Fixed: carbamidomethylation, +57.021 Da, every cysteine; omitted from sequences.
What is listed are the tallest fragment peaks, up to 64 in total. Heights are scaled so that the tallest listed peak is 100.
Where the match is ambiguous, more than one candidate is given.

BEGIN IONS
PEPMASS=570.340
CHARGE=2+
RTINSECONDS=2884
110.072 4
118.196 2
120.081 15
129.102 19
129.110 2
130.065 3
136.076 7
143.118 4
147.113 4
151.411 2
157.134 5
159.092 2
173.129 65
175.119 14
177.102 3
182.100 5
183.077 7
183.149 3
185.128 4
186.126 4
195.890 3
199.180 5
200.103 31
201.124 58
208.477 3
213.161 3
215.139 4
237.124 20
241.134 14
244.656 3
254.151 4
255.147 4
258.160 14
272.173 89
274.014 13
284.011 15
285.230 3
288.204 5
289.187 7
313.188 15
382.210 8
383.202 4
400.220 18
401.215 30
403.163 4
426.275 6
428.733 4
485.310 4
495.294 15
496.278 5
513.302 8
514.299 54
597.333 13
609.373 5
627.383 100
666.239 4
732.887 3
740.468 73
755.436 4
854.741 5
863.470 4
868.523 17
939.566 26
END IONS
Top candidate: SLAQIILEPR
Confidence: good
Could also be: none close
Chemical formula: C51H90N14O15 | Explained intensity: 73% | Bonds covered: 7 of 9 | From protein: Myotubularin-related protein 9 (MTMR9, Q96QG7) | Protein positions: 345-354 | Species: Homo sapiens | Precursor neutral mass: 1138.665 Da
Fragment ions: 175.119 -> y1 +R, 272.173 -> y2 +P, 401.215 -> y3 +E, 514.299 -> y4 +L, 627.383 -> y5 +I, 740.468 -> y6 +I, 939.566 -> y8 +AQ, 201.124 -> b2 +SL, 400.220 -> b4 +AQ, 513.302 -> b5 +I, 868.523 -> b8 +ILE, 255.147 -> y2-NH3, 383.202 -> y3-H2O, 609.373 -> y5-H2O, 254.151 -> b3-H2O, 382.210 -> b4-H2O, 495.294 -> b5-H2O, 496.278 -> b5-NH3, 173.129 -> a2, 485.310 -> a5, 157.134 -> LA-CO internal, 185.128 -> LA internal, 200.103 -> AQ internal, 313.188 -> LAQ internal, 426.275 -> LAQI internal

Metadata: This sample is of Homo sapiens origin. Peptides were fragmented with HCD.